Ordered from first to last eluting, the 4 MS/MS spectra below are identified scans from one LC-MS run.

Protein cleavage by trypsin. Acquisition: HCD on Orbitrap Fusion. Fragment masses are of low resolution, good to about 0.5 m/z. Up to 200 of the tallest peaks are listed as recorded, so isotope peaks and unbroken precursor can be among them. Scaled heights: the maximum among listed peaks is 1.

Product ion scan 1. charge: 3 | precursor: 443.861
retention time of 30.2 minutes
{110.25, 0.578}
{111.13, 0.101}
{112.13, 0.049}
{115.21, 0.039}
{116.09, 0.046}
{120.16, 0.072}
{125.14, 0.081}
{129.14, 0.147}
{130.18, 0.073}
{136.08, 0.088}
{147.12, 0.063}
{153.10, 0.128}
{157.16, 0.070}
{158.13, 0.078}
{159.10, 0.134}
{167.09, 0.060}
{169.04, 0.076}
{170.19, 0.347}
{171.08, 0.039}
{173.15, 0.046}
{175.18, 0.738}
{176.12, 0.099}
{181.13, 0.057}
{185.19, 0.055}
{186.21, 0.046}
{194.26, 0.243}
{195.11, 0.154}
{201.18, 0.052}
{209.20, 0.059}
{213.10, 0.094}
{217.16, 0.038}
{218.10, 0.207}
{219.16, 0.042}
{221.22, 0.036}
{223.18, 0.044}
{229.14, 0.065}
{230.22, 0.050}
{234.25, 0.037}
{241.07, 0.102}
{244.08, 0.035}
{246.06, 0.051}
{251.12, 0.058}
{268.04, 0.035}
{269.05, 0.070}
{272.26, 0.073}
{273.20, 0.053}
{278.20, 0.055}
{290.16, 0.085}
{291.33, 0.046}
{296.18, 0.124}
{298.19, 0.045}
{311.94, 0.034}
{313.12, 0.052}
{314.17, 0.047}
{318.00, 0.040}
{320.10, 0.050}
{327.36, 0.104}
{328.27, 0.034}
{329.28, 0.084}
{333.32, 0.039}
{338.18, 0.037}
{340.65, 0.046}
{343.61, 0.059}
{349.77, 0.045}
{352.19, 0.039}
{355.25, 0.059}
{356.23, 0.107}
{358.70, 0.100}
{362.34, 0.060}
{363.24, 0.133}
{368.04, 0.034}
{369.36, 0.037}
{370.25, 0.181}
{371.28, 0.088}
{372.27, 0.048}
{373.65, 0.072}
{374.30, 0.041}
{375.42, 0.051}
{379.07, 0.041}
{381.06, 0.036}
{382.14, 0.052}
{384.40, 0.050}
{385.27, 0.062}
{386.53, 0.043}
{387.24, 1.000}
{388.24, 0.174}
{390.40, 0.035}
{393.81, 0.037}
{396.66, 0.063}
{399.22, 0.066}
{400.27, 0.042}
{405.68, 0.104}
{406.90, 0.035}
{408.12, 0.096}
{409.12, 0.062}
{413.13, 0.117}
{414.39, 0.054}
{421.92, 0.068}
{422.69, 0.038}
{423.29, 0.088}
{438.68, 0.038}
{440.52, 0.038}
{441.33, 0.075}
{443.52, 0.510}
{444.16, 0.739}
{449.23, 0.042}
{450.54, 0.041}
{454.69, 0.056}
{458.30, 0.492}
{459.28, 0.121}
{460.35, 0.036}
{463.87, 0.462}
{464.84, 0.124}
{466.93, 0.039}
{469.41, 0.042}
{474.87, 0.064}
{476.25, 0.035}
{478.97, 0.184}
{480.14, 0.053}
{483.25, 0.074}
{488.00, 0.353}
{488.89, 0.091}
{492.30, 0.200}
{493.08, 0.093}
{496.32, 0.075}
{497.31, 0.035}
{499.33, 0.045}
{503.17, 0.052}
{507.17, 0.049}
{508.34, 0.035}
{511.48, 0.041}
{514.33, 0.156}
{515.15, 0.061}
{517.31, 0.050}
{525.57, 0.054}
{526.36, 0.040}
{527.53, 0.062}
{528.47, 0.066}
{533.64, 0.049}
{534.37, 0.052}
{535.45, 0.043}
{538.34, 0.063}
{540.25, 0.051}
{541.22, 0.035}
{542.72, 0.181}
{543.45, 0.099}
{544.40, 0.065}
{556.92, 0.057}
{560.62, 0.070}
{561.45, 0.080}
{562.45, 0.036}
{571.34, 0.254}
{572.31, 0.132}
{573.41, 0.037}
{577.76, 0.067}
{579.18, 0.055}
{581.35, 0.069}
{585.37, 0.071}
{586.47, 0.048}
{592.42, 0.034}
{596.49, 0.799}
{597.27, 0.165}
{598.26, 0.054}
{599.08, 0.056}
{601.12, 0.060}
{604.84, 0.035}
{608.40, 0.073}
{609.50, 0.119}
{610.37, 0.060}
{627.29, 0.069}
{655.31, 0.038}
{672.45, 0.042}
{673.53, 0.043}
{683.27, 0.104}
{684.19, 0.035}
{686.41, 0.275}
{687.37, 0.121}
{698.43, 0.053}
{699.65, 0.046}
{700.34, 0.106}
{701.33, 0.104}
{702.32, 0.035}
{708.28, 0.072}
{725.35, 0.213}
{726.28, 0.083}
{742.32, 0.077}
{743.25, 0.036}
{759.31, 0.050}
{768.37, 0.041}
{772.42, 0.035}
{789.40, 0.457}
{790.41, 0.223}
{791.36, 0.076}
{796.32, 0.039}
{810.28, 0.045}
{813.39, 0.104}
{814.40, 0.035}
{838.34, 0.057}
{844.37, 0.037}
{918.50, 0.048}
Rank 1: NMTGHCDIAPDR (probable)
Identified fragments:
110.25	imm. H
175.18	y(1)
194.26	y(3)^2
218.10	a(2)
290.16	y(2)
370.25	y(3)-NH3
387.24	y(3)
388.24	y(3)+i
458.30	y(4)
459.28	y(4)+i
463.87	y(8)^2
492.30	y(9)^2
542.72	y(10)^2
571.34	y(5)
686.41	y(6)
687.37	y(6)+i
759.31	b(7)
789.40	y(7)
790.41	y(7)+i

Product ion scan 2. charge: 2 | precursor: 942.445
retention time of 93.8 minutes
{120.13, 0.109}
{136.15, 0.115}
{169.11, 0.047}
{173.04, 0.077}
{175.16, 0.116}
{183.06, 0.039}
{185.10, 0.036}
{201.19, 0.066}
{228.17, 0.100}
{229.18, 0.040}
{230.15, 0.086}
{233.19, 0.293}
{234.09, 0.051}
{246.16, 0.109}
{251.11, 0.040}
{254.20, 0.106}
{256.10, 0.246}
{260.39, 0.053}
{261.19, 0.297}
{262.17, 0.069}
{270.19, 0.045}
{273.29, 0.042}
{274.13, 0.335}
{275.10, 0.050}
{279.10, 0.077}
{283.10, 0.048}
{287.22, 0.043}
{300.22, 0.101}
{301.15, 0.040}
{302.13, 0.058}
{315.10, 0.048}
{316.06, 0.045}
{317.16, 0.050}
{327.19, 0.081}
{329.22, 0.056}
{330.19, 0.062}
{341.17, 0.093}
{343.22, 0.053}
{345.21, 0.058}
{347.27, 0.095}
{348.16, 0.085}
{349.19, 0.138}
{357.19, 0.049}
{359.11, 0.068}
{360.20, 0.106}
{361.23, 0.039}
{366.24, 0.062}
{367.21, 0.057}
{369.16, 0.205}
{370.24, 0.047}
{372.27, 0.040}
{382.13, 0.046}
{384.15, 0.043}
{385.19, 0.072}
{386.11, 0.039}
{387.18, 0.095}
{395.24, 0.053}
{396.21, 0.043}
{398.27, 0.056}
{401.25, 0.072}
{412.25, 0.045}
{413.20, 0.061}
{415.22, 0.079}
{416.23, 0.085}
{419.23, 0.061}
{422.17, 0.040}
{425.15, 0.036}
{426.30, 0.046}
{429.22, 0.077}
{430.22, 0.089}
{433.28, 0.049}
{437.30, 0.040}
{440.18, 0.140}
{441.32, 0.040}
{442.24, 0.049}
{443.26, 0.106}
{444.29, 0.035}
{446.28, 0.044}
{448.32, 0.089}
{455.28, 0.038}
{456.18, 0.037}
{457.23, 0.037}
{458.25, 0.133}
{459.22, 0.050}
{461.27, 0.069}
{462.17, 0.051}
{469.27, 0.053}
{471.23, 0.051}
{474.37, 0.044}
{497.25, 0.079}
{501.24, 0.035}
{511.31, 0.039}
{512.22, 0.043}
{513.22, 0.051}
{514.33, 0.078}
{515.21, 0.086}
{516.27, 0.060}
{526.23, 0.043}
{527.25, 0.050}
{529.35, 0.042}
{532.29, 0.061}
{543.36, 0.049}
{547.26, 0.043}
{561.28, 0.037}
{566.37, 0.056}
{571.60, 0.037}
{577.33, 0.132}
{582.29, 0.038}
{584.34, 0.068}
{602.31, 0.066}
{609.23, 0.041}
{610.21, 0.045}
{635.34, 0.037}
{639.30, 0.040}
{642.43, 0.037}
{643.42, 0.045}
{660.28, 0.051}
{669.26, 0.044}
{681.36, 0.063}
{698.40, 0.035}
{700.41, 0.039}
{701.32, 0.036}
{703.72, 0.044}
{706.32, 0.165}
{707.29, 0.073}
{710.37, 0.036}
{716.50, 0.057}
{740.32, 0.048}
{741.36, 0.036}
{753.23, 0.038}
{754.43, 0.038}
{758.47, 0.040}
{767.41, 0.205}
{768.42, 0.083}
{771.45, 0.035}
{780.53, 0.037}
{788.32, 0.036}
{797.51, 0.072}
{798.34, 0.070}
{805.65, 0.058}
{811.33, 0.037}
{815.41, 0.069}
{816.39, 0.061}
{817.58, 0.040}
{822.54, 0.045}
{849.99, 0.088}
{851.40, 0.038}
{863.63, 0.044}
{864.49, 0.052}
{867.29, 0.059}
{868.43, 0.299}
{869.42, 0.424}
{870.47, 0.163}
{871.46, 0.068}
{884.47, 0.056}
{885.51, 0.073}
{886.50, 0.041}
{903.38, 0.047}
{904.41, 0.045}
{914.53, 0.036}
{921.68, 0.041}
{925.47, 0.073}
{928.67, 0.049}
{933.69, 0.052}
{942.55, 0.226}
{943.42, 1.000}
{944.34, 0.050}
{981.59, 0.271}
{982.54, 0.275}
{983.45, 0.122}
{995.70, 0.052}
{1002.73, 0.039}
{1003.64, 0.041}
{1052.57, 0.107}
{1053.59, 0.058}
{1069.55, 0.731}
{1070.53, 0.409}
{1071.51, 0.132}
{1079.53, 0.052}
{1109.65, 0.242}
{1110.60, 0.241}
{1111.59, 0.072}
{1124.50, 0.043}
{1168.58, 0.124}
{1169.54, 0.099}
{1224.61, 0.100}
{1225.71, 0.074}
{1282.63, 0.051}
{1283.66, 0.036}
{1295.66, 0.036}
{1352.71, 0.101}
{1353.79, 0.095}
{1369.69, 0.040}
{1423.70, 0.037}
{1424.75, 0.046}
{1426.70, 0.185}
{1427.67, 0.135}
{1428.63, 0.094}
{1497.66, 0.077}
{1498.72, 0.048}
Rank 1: DGTLAGSNVSLYEEVCAR (probable)
Identified fragments:
136.15	imm. Y
173.04	b(2)
175.16	y(1)
228.17	y(2)-H2O
246.16	y(2) or a(3)
256.10	b(3)-H2O
274.13	b(3)
349.19	y(3)
369.16	b(4)-H2O
370.24	b(4)-H2O+i
387.18	b(4)
430.22	a(5) or y(4)-H2O
440.18	b(5)-H2O
441.32	b(5)-H2O+i
448.32	y(4)
458.25	b(5)
459.22	b(5)+i
497.25	b(6)-H2O
515.21	b(6)
577.33	y(5)
584.34	b(7)-H2O
602.31	b(7)
698.40	b(8)-H2O
706.32	y(6)
707.29	y(6)+i
716.50	b(8)
815.41	b(9)
851.40	y(7)-H2O
869.42	y(7)
870.47	y(7)+i
884.47	b(10)-H2O
982.54	y(8)
983.45	y(8)+i
1069.55	y(9)
1070.53	y(9)+i
1168.58	y(10)
1169.54	y(10)+i
1282.63	y(11)
1283.66	y(11)+i
1369.69	y(12)
1426.70	y(13)
1427.67	y(13)+i
1497.66	y(14)
1498.72	y(14)+i

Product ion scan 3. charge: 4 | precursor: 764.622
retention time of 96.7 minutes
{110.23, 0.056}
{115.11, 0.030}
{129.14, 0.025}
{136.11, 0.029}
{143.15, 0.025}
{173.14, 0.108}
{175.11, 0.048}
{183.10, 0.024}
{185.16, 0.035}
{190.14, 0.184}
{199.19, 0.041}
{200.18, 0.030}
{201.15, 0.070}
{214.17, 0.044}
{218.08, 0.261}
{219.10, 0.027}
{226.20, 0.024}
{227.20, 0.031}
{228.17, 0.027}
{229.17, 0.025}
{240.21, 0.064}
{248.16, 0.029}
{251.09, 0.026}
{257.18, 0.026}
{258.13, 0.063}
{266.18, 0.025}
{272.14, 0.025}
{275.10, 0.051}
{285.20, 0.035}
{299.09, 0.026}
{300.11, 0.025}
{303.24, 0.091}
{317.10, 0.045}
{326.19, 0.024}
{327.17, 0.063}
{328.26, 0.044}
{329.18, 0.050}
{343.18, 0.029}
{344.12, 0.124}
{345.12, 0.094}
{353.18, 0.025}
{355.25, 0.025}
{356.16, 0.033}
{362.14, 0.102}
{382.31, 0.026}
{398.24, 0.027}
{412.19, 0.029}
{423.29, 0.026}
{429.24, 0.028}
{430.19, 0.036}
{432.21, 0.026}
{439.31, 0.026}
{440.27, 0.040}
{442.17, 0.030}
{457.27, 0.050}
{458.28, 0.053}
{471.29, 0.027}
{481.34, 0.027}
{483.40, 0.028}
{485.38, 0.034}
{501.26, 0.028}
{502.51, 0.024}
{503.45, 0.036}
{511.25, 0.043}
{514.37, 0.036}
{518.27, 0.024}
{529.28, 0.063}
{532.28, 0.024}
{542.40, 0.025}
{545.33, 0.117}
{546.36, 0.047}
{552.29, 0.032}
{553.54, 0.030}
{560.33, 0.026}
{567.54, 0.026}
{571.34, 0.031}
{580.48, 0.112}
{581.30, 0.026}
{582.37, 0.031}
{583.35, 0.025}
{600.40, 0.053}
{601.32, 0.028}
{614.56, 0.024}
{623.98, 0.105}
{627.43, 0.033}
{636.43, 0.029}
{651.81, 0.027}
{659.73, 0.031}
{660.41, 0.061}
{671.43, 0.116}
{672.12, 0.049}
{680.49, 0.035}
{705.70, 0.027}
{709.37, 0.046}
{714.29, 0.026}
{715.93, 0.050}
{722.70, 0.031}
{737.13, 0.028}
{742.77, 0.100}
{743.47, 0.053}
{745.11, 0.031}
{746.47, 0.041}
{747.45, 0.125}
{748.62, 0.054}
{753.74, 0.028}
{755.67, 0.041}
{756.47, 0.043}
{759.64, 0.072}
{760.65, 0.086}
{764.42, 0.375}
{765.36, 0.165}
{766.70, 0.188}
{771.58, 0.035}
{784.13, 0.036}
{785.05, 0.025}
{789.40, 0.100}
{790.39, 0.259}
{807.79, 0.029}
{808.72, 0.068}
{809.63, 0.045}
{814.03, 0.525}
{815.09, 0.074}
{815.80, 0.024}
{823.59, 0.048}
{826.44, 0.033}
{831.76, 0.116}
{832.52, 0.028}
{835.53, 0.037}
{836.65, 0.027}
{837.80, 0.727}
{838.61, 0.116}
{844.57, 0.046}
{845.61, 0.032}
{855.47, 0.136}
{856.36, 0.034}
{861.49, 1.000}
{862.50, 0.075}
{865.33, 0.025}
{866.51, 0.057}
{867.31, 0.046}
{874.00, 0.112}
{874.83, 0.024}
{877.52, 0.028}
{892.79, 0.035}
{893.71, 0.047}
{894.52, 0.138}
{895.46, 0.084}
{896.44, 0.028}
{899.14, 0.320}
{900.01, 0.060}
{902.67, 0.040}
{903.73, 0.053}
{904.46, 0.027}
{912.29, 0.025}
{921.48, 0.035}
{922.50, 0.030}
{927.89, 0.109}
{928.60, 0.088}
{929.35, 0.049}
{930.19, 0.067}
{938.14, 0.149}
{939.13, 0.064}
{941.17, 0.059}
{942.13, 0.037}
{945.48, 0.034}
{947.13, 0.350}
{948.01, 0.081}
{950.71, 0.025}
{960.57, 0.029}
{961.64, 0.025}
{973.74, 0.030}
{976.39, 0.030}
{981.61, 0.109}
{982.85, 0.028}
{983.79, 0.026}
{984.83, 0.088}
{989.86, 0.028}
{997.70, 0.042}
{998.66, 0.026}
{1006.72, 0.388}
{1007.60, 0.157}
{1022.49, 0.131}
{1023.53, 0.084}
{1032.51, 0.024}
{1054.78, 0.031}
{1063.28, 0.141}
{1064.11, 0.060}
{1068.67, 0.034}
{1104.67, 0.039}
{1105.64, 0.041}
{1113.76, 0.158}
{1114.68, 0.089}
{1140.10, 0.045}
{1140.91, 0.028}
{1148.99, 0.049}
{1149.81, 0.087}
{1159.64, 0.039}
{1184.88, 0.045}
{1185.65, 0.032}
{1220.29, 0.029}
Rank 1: NCGSLAAAAATLHQTQSALSHQFSDLEQR (probable)
Identified fragments:
175.11	y(1)
190.14	a(2)
218.08	b(2)
275.10	b(3)
303.24	y(2)
344.12	b(4)-H2O
362.14	b(4)
432.21	y(3)
545.33	y(4)
580.48	y(9)^2
623.98	y(10)^2
742.77	y(19)^3
747.45	y(6)
748.62	y(6)+i
766.70	y(20)^3
790.39	y(21)^3
837.80	b(25)^3 or y(23)^3
861.49	y(24)^3
874.00	y(15)^2
894.52	y(7)
895.46	y(7)+i
899.14	y(25)^3
927.89	y(26)^3
938.14	y(16)^2
947.13	y(27)^3
1006.72	y(17)^2
1022.49	y(8)
1023.53	y(8)+i
1063.28	y(18)^2
1113.76	y(19)^2
1159.64	y(9)

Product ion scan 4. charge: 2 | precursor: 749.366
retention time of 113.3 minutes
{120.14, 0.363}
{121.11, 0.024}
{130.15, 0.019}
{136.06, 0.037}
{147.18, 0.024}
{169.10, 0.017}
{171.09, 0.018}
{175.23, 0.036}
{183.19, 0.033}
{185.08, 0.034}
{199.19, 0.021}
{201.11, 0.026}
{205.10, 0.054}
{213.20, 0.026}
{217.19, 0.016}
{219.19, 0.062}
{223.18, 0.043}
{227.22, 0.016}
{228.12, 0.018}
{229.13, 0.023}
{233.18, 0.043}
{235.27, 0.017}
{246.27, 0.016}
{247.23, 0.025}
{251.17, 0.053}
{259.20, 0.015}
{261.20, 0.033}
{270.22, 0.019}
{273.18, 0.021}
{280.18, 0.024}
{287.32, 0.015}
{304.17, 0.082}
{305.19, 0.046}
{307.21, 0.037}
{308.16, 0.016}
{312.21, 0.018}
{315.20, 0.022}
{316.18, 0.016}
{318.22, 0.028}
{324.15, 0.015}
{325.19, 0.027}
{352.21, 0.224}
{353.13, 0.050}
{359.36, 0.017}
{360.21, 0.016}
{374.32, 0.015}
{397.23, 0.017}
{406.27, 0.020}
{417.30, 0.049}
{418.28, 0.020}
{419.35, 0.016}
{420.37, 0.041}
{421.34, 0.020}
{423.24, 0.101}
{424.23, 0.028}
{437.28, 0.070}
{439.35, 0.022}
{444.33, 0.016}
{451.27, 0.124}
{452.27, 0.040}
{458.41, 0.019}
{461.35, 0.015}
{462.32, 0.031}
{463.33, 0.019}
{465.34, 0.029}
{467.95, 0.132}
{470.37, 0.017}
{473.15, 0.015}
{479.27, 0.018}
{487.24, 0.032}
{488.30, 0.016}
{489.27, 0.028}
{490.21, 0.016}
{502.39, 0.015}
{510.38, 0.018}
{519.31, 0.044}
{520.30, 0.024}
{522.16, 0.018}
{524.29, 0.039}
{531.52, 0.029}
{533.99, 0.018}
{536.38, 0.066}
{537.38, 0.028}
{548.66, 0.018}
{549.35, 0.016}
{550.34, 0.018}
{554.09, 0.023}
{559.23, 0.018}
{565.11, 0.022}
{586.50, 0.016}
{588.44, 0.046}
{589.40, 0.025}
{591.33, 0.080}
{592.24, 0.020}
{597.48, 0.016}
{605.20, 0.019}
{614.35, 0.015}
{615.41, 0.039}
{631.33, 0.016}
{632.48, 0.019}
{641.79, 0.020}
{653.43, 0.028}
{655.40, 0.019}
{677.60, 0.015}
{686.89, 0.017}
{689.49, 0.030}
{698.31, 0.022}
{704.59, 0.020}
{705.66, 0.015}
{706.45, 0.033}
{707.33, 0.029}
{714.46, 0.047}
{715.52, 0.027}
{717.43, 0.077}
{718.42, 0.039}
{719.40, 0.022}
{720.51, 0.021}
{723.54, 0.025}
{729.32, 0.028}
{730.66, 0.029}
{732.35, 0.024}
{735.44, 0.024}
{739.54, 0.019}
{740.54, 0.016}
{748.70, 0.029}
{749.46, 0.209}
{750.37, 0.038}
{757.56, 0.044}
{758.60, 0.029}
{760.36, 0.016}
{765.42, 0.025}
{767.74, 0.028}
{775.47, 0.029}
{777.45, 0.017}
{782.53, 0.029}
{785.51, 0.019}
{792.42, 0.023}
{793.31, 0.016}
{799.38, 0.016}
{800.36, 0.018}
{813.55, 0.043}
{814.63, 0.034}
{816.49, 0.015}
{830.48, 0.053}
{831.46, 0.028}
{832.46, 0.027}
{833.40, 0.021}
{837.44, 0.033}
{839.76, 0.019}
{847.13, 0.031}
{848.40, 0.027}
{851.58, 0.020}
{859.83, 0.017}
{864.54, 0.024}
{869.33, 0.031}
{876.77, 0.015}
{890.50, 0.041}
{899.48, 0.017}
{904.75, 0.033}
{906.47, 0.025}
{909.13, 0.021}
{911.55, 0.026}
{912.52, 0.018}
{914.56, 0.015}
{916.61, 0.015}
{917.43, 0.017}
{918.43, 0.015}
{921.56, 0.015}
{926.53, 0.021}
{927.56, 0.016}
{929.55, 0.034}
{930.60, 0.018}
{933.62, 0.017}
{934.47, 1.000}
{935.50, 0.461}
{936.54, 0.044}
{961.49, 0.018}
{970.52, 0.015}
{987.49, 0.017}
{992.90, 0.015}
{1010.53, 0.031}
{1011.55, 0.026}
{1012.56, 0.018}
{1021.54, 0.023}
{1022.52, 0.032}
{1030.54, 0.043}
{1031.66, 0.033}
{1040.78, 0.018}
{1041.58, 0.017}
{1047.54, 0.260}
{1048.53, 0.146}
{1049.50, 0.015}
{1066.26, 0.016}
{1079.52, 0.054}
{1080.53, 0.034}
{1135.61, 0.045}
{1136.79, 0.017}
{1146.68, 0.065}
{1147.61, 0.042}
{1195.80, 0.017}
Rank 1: FGFVLPMDECLAR (probable)
Identified fragments:
175.23	y(1)
205.10	b(2)
229.13	y(2)-NH3
352.21	b(3)
353.13	b(3)+i
423.24	a(4)
451.27	b(4)
452.27	b(4)+i
462.32	y(4)
467.95	y(8)^2
536.38	a(5)
591.33	y(5)
592.24	y(5)+i
706.45	y(6)
792.42	b(7)
837.44	y(7)
934.47	y(8)
935.50	y(8)+i
1030.54	y(9)-NH3
1031.66	y(9)-NH3+i
1047.54	y(9)
1048.53	y(9)+i
1146.68	y(10)
1147.61	y(10)+i